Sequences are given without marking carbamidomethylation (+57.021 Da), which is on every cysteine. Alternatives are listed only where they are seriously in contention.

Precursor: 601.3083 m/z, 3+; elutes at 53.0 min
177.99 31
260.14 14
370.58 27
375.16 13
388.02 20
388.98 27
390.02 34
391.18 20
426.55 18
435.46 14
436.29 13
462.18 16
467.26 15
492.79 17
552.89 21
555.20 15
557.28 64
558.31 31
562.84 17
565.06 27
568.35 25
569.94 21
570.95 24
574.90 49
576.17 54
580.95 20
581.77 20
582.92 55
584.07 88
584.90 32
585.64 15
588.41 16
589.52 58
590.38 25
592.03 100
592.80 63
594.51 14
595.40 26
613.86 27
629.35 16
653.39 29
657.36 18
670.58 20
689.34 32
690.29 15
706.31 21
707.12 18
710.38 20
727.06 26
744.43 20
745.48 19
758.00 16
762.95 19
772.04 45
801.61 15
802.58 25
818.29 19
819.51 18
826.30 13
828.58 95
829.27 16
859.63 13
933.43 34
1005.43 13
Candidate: TRPNALSEDEINAMLK, 0.99
Modifications: none; Elemental formula: C75H128N22O27S; Calculated mass: 1800.9040 Da; Matched intensity: 33%; Measured neutral mass: 1800.903 Da
Peak assignments:
b3^2: 177.99
y2: 260.14
b8^2: 435.46
y4: 462.18
y8^2: 467.26
b9^2: 492.79
b10^2: 557.28
y5: 576.17
precursor-H2O^3: 595.40
b11^2: 613.86
b6: 653.39
y6: 689.34
y6 13C: 690.29
b13^2: 706.31
b14-H2O^2: 762.95
b14^2: 772.04
y7: 818.29
b15^2: 828.58
y8: 933.43

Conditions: The digest was prepared with trypsin. Fragmentation = CID. Fragment masses are of low resolution, good to about 0.5 m/z.